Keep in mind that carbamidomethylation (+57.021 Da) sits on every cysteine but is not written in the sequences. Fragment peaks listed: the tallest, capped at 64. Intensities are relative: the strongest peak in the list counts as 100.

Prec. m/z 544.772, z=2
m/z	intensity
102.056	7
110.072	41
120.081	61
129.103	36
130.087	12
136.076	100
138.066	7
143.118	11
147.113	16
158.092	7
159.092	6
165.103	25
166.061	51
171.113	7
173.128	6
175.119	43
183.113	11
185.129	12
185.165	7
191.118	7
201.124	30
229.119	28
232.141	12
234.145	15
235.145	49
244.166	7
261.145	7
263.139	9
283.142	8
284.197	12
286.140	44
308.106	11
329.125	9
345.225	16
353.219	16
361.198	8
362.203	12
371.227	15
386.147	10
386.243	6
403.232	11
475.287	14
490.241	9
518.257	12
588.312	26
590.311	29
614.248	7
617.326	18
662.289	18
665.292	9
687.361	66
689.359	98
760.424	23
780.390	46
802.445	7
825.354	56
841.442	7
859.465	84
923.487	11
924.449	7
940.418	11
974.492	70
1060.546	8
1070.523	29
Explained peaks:
147.11,y1
234.15,y2
362.20,y4
475.29,y5
590.31,y6
760.42,y8
923.49,y9
166.06,b1
329.13,b2
386.15,b3
129.10,y1-H2O
130.09,y1-NH3
138.07,a1
286.14,int(GID)
110.07,Imm-H
136.08,Imm-Y
Candidates:
  (fo)-HYGIDLGASK 0.90
Mods: formylation on the N-terminus | Molecular formula: C48H73N13O16 | Calculated mass: 1087.5298 Da | Explained intensity: 29% | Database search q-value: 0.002 | Protein match: 40S ribosomal protein S8 (Tb08.11J15.560, Q57YL6) | Location: 116-125 | Observed mass: 1087.529 Da

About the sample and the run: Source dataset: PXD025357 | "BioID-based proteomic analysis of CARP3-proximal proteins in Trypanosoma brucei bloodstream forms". Sample origin: Trypanosoma brucei. Sample conditions: material: cells; time: bloodstream form. Protease for the digest: trypsin. What were the spectra measured on? Q Exactive. Peaks come from MaxQuant's processed lists, in which most multiply charged fragments are given as 1+.